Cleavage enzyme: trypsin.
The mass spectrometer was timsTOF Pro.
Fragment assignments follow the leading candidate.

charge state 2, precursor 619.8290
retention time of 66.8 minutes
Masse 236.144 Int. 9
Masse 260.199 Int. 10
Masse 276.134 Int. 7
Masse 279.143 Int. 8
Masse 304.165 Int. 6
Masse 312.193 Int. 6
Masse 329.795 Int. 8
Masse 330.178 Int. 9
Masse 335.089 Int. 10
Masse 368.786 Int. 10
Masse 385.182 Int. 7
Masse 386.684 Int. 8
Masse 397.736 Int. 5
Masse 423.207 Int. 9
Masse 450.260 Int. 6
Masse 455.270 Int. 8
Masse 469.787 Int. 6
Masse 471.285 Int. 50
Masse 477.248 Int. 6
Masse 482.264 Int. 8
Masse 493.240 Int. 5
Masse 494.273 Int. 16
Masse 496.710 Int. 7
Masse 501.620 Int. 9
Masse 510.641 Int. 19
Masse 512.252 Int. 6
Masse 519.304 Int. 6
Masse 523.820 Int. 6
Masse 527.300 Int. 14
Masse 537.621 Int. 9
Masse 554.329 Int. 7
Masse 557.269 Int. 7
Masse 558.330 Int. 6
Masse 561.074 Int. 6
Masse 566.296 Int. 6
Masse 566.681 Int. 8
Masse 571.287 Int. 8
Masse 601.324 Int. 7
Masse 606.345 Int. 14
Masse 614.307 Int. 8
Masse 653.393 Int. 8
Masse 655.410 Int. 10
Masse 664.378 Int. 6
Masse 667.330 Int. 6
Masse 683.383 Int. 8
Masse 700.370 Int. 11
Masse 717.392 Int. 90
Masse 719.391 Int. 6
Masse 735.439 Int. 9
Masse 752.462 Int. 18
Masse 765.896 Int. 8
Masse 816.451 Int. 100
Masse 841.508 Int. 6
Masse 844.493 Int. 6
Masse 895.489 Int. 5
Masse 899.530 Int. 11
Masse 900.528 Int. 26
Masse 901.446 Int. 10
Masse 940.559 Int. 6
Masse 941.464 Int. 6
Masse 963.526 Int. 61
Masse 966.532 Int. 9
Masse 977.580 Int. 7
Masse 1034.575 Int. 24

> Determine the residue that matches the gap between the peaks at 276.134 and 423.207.
That is a gap of 147.073, so it matches phenylalanine (F) (residue mass 147.068).

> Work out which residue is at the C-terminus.
Lysine, written K.

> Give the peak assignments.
{"260.199": "y_2", "276.134": "b_3", "423.207": "b_4", "471.285": "y_4", "482.264": "y_8^2+", "554.329": "y_5-CH4SO", "653.393": "y_6-CH4SO", "700.370": "y_6-NH3", "717.392": "y_6", "752.462": "y_7-CH4SO", "816.451": "y_7", "899.530": "y_8-CH4SO", "963.526": "y_8", "1034.575": "y_9"}

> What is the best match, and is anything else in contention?
GFAFVVM[Oxidation]PNLK
How sure: almost certain

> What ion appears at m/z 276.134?
At m/z 276.134: b_3, corresponding to the first 3 residues (GFA), charge 1+.

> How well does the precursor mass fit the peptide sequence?
Calculation gives m/z 619.8337, hence an error of -7.6 ppm.

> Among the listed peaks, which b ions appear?
b3 and b4.